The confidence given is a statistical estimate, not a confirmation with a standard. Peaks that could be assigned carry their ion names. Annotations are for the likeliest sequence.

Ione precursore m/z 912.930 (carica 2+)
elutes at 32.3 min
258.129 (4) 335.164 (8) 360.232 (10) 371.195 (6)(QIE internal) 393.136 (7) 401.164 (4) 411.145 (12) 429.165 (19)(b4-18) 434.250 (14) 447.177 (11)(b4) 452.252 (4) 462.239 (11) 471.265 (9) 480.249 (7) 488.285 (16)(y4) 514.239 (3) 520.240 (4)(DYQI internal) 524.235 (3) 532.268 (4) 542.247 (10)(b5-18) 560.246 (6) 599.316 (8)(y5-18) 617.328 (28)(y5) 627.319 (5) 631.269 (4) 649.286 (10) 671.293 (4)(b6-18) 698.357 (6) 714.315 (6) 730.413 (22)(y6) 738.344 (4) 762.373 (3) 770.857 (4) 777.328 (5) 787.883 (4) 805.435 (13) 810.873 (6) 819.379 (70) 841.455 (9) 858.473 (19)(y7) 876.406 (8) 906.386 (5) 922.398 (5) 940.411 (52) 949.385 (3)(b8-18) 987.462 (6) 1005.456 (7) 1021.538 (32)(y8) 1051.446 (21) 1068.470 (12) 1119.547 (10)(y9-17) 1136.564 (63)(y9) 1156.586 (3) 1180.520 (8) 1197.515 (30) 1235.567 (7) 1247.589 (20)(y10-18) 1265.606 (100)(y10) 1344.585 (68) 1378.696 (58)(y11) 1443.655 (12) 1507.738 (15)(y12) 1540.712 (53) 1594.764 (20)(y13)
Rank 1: ETSELEDYQIEQVNK
ID confidence: almost certain
Monoisotopic mass: 1823.8425 Da; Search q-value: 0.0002; Source protein: Shewanella-like protein phosphatase 1 (SLP1, Q8L774); Taxon: Arabidopsis thaliana; Order not fixed by the main ion series: E1-T2, Q12-K15

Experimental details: Organism of origin: Arabidopsis thaliana. The sample was digested using trypsin. The peptides were measured on Q Exactive.